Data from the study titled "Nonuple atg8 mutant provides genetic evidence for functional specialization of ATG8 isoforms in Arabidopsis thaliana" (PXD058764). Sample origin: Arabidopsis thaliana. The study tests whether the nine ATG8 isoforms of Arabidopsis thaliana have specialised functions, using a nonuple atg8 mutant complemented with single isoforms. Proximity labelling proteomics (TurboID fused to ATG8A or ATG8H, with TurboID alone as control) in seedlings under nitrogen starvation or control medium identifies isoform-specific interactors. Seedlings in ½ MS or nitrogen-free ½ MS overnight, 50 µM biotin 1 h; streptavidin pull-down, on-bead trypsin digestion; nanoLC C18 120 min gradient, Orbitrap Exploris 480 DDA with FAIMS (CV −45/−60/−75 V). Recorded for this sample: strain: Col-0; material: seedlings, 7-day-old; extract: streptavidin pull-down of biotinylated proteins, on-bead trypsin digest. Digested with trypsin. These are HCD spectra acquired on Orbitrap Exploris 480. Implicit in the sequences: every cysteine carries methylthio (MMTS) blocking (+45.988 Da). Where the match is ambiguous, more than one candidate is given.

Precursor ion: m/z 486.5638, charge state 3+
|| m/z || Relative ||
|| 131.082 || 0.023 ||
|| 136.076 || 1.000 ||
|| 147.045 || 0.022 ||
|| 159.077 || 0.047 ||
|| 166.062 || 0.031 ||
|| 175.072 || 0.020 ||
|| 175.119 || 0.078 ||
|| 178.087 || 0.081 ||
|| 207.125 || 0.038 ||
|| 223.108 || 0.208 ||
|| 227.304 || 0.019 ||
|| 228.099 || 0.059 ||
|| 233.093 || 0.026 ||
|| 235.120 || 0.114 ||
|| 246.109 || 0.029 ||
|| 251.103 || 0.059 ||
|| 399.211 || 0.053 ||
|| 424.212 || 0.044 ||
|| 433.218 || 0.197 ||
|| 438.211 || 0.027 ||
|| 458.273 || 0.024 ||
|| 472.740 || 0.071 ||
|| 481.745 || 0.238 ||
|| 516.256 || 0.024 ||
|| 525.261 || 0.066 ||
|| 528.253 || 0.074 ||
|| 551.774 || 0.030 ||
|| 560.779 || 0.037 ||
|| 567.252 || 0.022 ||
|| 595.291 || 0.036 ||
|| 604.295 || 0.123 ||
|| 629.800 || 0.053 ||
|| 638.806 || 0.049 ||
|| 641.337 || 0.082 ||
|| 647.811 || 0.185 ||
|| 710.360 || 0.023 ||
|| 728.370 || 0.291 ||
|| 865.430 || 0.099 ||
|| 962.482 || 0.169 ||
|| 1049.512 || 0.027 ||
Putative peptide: YSSASPHSIESHR 99%
Modified residues: none | Theoretical neutral mass: 1456.6695 Da | Share of listed intensity explained: 93% | Backbone bonds with an ion: 11 of 12 | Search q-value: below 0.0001 | Observed mass: 1456.670 Da | Order taken from the database: S11-H12
Fragment assignments: 175.119 [y1], 399.211 [y3], 528.253 [y4], 641.337 [y5], 728.370 [y6], 865.430 [y7], 433.218 [y7++], 962.482 [y8], 481.745 [y8++], 1049.512 [y9], 525.261 [y9++], 560.779 [y10++], 604.295 [y11++], 647.811 [y12++], 251.103 [b2], 710.360 [y6-H2O], 424.212 [y7-H2O++], 472.740 [y8-H2O++], 516.256 [y9-H2O++], 551.774 [y10-H2O++], 595.291 [y11-H2O++], 638.806 [y12-H2O++], 233.093 [b2-H2O], 223.108 [a2], 131.082 [int(SA-CO)], 159.077 [int(SA)], 175.072 [int(SS)], 207.125 [int(PH-CO)], 228.099 [int(SSA-H2O)], 235.120 [int(PH)], 246.109 [int(SSA)], 136.076 [Y immonium]